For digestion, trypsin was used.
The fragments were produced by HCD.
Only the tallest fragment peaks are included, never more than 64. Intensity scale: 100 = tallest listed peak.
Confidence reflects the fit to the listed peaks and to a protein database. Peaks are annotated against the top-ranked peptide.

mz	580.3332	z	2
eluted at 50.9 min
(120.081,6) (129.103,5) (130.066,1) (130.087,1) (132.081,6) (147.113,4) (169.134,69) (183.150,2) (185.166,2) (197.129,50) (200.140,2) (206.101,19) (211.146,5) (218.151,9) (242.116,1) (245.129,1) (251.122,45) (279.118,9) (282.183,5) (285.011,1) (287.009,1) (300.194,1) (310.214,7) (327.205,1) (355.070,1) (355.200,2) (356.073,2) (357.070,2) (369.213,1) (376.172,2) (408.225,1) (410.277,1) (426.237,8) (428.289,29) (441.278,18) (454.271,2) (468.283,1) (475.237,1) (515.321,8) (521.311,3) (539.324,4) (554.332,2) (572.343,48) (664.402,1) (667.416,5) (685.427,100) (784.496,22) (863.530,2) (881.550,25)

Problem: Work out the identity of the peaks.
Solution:
120.081  imm(F)
129.103  y1-H2O
130.087  y1-NH3
147.113  y1
169.134  internal PV-CO
183.150  internal PL-CO
197.129  internal PV
200.140  y2-H2O
211.146  internal PL
218.151  y2
242.116  internal GSP
245.129  internal FP
251.122  a2
279.118  b2
282.183  internal PLA
310.214  internal PVI
355.200  internal IGSP
369.213  internal SPLA
376.172  b3
410.277  y4-H2O
428.289  y4
441.278  y9 2+
454.271  internal PVIGS
475.237  b4
515.321  y5
554.332  y6-H2O
572.343  y6
667.416  y7-H2O
685.427  y7
784.496  y8
881.550  y9

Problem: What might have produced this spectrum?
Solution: MFPVIGSPLAK
P(correct): 99%

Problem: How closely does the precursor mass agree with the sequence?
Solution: From the calculated m/z, 580.3308, an error of +4.1 ppm follows.